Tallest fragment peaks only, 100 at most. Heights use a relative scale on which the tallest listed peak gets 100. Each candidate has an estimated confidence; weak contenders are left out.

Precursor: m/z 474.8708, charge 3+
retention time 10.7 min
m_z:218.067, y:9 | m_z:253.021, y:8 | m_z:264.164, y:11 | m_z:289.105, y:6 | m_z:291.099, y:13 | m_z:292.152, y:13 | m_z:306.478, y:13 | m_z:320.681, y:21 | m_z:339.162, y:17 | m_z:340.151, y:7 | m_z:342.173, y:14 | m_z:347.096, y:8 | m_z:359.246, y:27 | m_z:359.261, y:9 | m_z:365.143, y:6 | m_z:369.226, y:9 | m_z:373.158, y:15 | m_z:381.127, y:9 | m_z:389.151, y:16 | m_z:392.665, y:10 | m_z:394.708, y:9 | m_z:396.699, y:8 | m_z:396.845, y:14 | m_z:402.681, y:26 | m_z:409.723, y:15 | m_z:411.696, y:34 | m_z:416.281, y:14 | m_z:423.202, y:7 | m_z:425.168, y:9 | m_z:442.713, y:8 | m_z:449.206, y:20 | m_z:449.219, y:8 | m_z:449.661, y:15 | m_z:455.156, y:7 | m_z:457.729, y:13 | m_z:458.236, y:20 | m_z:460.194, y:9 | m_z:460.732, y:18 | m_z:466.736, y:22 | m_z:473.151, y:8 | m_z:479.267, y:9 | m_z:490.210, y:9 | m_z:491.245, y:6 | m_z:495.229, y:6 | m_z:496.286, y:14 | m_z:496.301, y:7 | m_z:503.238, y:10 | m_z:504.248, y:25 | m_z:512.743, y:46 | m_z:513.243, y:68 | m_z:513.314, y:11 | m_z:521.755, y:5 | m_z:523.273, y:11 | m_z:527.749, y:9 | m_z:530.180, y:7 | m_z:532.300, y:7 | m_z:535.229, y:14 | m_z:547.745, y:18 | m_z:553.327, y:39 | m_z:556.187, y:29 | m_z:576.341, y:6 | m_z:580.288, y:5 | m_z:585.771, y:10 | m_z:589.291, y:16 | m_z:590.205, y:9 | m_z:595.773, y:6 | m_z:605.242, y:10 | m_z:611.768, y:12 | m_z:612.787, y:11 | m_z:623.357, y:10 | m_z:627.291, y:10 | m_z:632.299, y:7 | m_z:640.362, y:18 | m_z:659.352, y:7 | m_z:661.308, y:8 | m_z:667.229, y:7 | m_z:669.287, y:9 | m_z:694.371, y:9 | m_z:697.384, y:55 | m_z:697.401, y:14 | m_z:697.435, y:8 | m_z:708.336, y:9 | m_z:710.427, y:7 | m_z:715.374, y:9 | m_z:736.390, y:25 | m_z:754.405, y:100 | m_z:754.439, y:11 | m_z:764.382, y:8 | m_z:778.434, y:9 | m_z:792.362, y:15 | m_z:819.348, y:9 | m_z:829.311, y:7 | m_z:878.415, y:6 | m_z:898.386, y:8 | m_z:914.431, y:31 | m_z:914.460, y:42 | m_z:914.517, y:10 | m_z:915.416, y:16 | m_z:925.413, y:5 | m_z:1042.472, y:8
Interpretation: GC(cam)YQC(cam)GGSGHLAR (secure)
Modifications: carbamidomethylation on C2 and carbamidomethylation on C5
Chemical formula: C56H87N21O19S2
Monoisotopic mass: 1421.5929 Da
Error: -1.6 ppm
Matched intensity: 34%
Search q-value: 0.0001
Neutral mass: 1421.591 Da
Peak identities:
- 320.681: y6 2+
- 359.246: y3
- 381.127: b3
- 449.206: y9-NH3 2+
- 457.729: y9 2+
- 479.267: y4-NH3
- 496.301: y4
- 512.743: y10-H2O 2+
- 513.243: y10-NH3 2+
- 521.755: y10 2+
- 553.327: y5
- 640.362: y6
- 697.384: y7
- 736.390: y8-H2O
- 754.405: y8
- 914.431: y9
- 1042.472: y10

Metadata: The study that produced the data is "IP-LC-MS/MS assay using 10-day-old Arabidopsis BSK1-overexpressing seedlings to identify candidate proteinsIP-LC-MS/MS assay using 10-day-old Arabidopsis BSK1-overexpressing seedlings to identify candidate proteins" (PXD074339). In terms of species, the sample is from Arabidopsis thaliana. Recorded for this sample: material: seedlings; time: 10 days; extract: anti-GFP immunoprecipitation. Enzymatic digestion was performed using trypsin. MS/MS on timsTOF Pro, fragmentation by CID.